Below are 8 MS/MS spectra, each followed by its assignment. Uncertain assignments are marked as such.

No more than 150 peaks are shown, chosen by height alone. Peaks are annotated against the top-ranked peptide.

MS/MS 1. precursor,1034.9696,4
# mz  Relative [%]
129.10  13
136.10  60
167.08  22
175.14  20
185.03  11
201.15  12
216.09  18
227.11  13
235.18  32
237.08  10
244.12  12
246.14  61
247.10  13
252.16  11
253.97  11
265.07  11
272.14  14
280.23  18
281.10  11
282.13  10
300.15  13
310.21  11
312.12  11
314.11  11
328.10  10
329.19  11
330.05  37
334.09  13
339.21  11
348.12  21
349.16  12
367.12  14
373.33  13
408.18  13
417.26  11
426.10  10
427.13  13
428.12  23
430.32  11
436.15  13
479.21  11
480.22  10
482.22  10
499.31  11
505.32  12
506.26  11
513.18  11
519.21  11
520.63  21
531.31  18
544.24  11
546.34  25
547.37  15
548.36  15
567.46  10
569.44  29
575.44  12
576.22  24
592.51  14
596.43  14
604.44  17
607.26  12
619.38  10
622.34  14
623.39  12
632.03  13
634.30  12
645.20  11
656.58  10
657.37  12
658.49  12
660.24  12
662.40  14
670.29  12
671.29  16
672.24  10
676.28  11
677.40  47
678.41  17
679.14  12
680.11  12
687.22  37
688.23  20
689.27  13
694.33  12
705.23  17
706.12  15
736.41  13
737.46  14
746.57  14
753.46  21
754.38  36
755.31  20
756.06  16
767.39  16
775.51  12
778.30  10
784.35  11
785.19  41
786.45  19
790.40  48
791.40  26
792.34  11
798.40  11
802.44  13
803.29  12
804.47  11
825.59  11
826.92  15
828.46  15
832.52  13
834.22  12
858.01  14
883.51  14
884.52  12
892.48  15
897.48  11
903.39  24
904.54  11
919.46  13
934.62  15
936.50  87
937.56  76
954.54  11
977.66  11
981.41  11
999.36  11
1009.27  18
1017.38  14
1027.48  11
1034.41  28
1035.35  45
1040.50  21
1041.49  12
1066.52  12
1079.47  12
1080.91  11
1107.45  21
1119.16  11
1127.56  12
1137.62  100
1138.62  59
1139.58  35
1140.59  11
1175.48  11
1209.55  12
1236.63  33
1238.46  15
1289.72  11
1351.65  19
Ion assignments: 136.10 Y immonium, 175.14 y1, 227.11 b2, 246.14 y2, 314.11 b3, 499.31 b9++, 546.34 y5, 622.34 b6, 660.24 y6-NH3, 677.40 y6, 678.41 y6 isotope, 785.19 b7-H2O, 790.40 y7, 791.40 y7 isotope, 903.39 y8, 904.54 y8 isotope, 919.46 b17++, 1027.48 b10-H3PO4, 1040.50 y9, 1041.49 y9 isotope, 1066.52 y20++, 1107.45 b10-H2O, 1137.62 y10, 1138.62 y10 isotope, 1236.63 y11, 1238.46 b11, 1351.65 y12
Top hit: EPSGNHT(+79.97)PPQLSPSLSQS(+79.97)TYTTGGSLDVPHIIMQGDAR isolated at M+1
Chance of being right: 0.15
Other candidates: EPS(+79.97)GNHTPPQLSPSLSQS(+79.97)TYTTGGSLDVPHIIMQGDAR isolated at M+1 (0.15); EPSGNHT(+79.97)PPQLS(+79.97)PSLSQSTYTTGGSLDVPHIIMQGDAR isolated at M+1 (0.15); EPS(+79.97)GNHTPPQLS(+79.97)PSLSQSTYTTGGSLDVPHIIMQGDAR isolated at M+1 (0.15)
The peaks do not settle the modification site.

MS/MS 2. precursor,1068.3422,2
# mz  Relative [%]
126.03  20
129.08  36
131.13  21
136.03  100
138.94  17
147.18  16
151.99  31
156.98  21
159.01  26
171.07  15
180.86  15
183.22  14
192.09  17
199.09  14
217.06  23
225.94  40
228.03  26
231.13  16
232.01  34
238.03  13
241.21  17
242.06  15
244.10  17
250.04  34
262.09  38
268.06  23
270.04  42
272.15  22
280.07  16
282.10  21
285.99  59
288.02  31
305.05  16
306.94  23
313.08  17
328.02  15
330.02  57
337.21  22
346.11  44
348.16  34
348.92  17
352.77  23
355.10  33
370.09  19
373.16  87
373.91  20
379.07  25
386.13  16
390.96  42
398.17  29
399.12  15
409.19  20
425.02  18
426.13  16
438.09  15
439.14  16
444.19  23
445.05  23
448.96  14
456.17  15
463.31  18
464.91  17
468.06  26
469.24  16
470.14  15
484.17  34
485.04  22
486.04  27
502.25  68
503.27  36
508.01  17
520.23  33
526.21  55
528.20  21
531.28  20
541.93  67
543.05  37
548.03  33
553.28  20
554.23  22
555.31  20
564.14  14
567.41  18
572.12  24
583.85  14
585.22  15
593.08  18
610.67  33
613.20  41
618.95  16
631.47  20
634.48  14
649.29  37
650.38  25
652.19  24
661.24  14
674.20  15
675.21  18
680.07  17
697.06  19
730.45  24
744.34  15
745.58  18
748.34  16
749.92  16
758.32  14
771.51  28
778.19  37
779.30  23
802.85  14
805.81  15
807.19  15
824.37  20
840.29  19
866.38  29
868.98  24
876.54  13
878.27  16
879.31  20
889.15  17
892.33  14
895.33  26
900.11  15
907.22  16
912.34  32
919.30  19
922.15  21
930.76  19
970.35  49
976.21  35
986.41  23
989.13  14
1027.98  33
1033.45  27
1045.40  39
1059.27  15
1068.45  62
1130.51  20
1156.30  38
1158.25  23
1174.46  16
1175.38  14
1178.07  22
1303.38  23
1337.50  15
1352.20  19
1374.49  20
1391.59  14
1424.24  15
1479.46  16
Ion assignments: none
Top hit: unidentified

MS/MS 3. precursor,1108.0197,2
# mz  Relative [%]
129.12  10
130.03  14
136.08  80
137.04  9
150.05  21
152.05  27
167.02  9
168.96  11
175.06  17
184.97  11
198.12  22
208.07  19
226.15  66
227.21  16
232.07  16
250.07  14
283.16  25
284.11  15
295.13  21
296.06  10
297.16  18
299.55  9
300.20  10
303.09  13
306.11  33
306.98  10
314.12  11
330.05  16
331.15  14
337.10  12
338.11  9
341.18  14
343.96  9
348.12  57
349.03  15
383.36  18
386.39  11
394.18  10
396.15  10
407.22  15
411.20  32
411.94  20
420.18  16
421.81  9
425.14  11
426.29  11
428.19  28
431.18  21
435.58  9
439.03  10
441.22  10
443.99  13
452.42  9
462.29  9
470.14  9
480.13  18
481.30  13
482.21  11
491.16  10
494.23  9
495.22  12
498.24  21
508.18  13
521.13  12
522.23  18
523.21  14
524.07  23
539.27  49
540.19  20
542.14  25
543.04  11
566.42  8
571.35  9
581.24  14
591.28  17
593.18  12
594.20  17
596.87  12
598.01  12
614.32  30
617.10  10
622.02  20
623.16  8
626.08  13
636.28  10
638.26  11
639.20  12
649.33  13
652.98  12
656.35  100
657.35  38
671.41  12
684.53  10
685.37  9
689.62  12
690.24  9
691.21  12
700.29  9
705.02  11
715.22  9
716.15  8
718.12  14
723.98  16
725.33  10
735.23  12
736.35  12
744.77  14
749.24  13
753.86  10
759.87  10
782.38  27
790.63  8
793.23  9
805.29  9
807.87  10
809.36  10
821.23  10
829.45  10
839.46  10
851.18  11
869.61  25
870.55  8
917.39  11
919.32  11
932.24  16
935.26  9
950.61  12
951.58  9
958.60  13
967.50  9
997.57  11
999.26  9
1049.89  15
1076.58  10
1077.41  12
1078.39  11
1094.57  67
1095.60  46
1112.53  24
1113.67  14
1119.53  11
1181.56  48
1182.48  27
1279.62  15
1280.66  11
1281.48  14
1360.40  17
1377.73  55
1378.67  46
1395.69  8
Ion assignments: none
Top hit: unassigned

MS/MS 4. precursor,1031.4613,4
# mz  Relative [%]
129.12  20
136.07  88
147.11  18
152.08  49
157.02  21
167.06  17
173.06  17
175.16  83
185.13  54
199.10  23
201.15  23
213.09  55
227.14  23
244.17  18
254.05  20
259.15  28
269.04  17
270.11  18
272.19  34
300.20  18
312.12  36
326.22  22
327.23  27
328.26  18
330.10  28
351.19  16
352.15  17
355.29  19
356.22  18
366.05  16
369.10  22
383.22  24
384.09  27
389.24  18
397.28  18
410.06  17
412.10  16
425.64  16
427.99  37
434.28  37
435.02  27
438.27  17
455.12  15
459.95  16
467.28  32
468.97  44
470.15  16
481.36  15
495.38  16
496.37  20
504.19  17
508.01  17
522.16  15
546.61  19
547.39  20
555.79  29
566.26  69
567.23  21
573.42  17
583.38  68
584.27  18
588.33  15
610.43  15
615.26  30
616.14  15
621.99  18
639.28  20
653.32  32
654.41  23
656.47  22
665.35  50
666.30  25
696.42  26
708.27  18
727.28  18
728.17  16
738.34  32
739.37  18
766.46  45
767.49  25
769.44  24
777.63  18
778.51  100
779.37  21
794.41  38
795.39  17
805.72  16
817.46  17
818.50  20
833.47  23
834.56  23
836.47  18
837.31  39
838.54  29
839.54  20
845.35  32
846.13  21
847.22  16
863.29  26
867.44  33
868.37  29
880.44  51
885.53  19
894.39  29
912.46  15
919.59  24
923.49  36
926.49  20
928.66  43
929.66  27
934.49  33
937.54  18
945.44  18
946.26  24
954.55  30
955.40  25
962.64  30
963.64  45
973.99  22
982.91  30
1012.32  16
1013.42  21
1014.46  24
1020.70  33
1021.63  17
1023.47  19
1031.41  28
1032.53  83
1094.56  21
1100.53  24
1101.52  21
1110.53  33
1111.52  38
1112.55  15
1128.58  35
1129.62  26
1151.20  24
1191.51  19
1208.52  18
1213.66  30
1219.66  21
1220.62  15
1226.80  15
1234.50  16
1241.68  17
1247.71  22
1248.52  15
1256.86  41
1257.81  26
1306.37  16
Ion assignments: 129.12 a1, 175.16 y1, 312.12 y2, 327.23 b6++, 351.19 b3, 383.22 y3, 434.28 b8++, 438.27 b4, 496.37 y4, 566.26 b5, 567.23 b5 isotope, 583.38 y5, 584.27 y5 isotope, 653.32 b6, 696.42 y6, 766.46 b7, 767.49 b7 isotope, 833.47 y7, 867.44 b8, 937.54 b9-NH3, 954.55 b9, 962.64 y8, 1110.53 b11-H2O or b30-H3PO4+++, 1111.52 b11-NH3, 1112.55 b11-NH3 isotope, 1128.58 b11, 1129.62 b11 isotope, 1208.52 y20++ or b22-H2O++, 1219.66 y10, 1220.62 y10 isotope, 1241.68 b12
Top hit: RPPSQSLTSSSLSS(+79.97)PDIFDSPS(+79.97)PEEDKEEHISLAHR
Chance of being right: 0.30
Other candidates: RPPSQSLTSSSLSS(+79.97)PDIFDS(+79.97)PSPEEDKEEHISLAHR (0.20); RPPSQSLTSSSLSSPDIFDS(+79.97)PS(+79.97)PEEDKEEHISLAHR (0.20); RPPSQSLTSSSLS(+79.97)SPDIFDSPS(+79.97)PEEDKEEHISLAHR (0.05)
The peaks do not settle the modification site.

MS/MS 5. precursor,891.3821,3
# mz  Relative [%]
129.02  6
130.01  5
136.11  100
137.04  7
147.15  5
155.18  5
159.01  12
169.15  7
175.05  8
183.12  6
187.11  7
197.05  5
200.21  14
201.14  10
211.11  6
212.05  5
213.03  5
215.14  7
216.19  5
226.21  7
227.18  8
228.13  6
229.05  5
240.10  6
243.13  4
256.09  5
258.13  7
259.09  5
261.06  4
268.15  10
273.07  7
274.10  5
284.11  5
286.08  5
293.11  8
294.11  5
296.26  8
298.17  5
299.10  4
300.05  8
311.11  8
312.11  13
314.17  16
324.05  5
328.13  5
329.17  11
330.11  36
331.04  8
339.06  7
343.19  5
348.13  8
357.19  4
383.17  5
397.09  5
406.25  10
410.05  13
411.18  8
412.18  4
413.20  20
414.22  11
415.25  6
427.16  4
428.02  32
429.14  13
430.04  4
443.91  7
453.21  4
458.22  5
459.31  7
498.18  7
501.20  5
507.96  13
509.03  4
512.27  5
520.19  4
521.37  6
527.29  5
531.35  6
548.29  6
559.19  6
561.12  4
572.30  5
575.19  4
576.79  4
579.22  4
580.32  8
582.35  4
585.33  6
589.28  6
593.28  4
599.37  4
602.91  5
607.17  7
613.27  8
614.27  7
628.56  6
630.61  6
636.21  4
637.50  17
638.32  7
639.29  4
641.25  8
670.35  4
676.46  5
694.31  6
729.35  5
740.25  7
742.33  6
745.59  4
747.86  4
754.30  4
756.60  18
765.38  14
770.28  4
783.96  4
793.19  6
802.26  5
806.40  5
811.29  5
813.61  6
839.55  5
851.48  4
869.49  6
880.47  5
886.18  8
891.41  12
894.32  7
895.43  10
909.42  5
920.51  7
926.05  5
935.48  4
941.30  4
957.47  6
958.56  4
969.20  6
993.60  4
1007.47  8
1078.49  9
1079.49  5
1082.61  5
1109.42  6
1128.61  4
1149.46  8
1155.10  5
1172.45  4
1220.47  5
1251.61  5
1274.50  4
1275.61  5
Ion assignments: none
Top hit: not identified

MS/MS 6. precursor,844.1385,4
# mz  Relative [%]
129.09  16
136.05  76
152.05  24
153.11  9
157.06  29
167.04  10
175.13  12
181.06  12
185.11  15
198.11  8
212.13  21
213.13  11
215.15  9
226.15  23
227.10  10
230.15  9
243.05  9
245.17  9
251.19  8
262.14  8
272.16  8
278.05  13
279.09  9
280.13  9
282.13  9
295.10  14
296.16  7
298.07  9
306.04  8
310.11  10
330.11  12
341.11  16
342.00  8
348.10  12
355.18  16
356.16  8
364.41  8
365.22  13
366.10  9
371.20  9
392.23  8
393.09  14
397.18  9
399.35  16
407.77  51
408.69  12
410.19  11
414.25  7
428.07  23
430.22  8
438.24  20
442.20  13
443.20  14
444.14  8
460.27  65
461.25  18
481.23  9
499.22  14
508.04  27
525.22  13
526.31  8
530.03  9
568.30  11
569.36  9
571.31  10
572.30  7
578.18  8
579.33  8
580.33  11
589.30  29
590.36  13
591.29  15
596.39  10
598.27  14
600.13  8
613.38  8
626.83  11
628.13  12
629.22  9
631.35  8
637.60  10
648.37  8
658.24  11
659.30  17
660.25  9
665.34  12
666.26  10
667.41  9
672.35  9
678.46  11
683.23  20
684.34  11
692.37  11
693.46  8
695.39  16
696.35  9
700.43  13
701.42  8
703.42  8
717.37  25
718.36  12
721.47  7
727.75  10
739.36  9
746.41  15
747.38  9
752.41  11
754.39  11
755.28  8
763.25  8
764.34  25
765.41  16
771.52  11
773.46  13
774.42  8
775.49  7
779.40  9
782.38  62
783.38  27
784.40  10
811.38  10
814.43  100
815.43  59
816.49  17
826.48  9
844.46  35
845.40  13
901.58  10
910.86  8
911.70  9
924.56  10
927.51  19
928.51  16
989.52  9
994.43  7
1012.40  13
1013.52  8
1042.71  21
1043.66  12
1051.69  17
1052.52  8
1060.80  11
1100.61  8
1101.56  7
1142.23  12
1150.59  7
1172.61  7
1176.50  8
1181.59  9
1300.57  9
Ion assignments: 175.13 y1, 185.11 b2, 245.17 y2-NH3, 262.14 y2, 282.13 b3, 397.18 b4, 407.77 y7++, 443.20 y4-NH3, 460.27 y4, 461.25 y4 isotope, 525.22 b5, 571.31 y5-H2O, 589.30 y5, 590.36 y5 isotope, 665.34 b7-H2O, 683.23 b7, 684.34 b7 isotope, 717.37 y6, 718.36 y6 isotope, 764.34 b8-H2O, 782.38 b8, 783.38 b8 isotope, 814.43 y7, 815.43 y7 isotope, 910.86 y16-H3PO4++, 927.51 y8, 994.43 y17-H2O++, 1100.61 y19++, 1300.57 y11
Top hit: SPPDQSAVPNT(+79.97)PPST(+79.97)PVKLEEDLPQEPTSR
Chance of being right: 0.50
Other candidates: SPPDQSAVPNTPPS(+79.97)T(+79.97)PVKLEEDLPQEPTSR (0.30); SPPDQSAVPNT(+79.97)PPS(+79.97)TPVKLEEDLPQEPTSR (0.20)
The peaks do not settle the modification site.

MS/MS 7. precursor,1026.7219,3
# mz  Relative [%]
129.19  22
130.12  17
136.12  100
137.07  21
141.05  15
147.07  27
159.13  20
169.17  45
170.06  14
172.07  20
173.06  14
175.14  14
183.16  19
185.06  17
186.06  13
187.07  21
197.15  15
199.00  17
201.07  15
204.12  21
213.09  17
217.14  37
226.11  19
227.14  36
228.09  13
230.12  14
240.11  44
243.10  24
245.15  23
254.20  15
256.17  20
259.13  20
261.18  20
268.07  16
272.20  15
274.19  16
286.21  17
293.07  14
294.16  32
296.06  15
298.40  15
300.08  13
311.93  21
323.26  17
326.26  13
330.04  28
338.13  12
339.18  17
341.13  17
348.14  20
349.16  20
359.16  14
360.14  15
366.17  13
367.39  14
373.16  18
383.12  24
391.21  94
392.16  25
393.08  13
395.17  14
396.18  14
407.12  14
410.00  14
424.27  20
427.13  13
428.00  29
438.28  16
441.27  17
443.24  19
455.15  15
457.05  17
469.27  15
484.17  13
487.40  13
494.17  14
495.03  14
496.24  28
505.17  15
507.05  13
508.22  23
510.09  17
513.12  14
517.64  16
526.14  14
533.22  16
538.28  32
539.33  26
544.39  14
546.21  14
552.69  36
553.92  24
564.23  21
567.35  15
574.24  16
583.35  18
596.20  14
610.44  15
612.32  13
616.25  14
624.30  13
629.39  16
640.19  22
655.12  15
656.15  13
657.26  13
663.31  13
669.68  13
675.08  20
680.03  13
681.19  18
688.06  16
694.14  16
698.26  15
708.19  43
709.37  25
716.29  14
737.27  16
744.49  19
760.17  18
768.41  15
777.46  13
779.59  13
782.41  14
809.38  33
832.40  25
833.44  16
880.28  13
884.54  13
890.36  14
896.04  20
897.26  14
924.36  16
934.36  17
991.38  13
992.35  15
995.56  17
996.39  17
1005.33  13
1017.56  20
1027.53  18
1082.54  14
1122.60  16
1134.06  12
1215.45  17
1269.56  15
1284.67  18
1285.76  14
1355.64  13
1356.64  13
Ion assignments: none
Top hit: unidentified

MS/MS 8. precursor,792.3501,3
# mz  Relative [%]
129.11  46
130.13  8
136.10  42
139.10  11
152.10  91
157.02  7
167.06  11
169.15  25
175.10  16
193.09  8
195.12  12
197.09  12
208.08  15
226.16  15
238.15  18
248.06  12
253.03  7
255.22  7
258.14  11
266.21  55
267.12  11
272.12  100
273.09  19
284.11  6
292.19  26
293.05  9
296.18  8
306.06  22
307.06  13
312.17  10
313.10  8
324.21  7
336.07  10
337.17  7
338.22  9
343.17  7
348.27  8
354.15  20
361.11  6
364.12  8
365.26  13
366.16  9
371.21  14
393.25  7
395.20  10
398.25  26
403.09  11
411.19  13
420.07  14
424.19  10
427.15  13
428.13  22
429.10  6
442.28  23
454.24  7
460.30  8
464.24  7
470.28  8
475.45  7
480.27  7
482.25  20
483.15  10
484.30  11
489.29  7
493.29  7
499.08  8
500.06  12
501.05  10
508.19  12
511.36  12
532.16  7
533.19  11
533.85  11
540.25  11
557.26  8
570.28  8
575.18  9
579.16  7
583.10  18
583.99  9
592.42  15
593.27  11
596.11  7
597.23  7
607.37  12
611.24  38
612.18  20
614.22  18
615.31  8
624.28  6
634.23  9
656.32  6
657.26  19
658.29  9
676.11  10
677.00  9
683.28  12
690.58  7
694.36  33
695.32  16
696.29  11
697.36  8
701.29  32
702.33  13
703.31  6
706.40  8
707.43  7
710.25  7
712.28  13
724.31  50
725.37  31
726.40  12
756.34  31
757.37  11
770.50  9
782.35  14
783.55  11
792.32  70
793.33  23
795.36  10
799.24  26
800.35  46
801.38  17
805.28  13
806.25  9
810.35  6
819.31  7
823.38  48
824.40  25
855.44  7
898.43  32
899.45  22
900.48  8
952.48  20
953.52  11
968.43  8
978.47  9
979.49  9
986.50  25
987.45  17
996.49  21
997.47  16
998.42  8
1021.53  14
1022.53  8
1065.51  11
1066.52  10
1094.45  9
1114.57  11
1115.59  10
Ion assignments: 136.10 Y immonium, 175.10 y1, 255.22 y2-NH3, 272.12 y2, 354.15 b3, 411.19 b4, 442.28 y4-H3PO4, 482.25 b5, 540.25 y4, 557.26 y5-H3PO4, 592.42 b11-H3PO4++, 611.24 b6, 612.18 b6 isotope, 690.58 b13-H3PO4++, 701.29 y7-H3PO4, 702.33 y7-H3PO4 isotope, 712.28 y6, 724.31 b7, 725.37 b7 isotope, 799.24 y7, 800.35 y8-H3PO4, 801.38 y8-H3PO4 isotope, 823.38 b8, 824.40 b8 isotope, 898.43 y8, 968.43 b9-H2O, 986.50 b9, 987.45 b9 isotope, 996.49 y10-H3PO4, 997.47 y9, 998.42 y9 isotope, 1094.45 y10, 1114.57 b10, 1115.59 b10 isotope
Top hit: TDHGAEIVYKS(+79.97)PVVSGDTS(+79.97)PR
Chance of being right: 0.90
Other candidates: TDHGAEIVYKS(+79.97)PVVSGDT(+79.97)SPR (0.05)
The peaks do not settle the modification site.

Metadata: Source species: Mus musculus. Spectra were acquired on Orbitrap Fusion Lumos. Low-resolution MS/MS; allow 0.5 m/z on fragment masses.